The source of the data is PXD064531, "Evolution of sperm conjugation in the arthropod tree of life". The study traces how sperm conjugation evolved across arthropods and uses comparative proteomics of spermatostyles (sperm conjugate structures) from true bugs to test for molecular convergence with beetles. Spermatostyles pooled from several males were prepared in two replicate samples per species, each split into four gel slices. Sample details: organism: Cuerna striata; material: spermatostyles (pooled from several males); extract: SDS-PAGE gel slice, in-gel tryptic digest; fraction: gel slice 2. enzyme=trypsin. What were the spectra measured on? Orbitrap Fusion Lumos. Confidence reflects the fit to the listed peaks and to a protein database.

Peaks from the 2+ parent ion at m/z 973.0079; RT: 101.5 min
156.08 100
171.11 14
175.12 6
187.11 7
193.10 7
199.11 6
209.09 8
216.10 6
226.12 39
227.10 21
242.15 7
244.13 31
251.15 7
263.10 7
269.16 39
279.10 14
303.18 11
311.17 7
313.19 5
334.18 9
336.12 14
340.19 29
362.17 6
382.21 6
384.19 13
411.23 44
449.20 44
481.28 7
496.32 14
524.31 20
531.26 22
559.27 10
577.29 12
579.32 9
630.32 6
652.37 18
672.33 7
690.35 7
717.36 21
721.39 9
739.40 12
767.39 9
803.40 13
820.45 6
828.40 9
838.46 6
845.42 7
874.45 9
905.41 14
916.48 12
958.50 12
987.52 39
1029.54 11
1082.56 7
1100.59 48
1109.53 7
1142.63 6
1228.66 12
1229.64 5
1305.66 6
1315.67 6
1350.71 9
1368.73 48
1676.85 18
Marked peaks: y1 at 156.08, y2 at 269.16, y3 at 384.19, y4 at 531.26, y5 at 630.32, y6 at 717.36, y7 at 845.42, y8 at 958.50, y9 at 1029.54, y10 at 1142.63, y12 at 1368.73, b2 at 171.11, b3 at 334.18, b4 at 449.20, b7 at 803.40, b8 at 916.48, b9 at 987.52, b10 at 1100.59, b11 at 1228.66, b12 at 1315.67, b15 at 1676.85, y2-H2O at 251.15, y7-NH3 at 828.40, y12-H2O at 1350.71, internal SV at 187.11, internal PE-CO at 199.11, internal PE-H2O at 209.09, internal QS at 216.10, internal PE at 227.10, internal LQ at 242.15, internal DK at 244.13, internal FD at 263.10, internal YD at 279.10, internal ALQ at 313.19, internal GYD at 336.12, internal PEL at 340.19, internal VFD at 362.17, internal PELA at 411.23, internal PELAL at 524.31
Candidate sequences: {"LGYDKPELALQSVFDIH": "very high, 99%"}
Theoretical neutral mass: 1943.9993 Da
Precursor mass error: +1.0 ppm
Intensity explained: 75%
Bond coverage: 14 of 16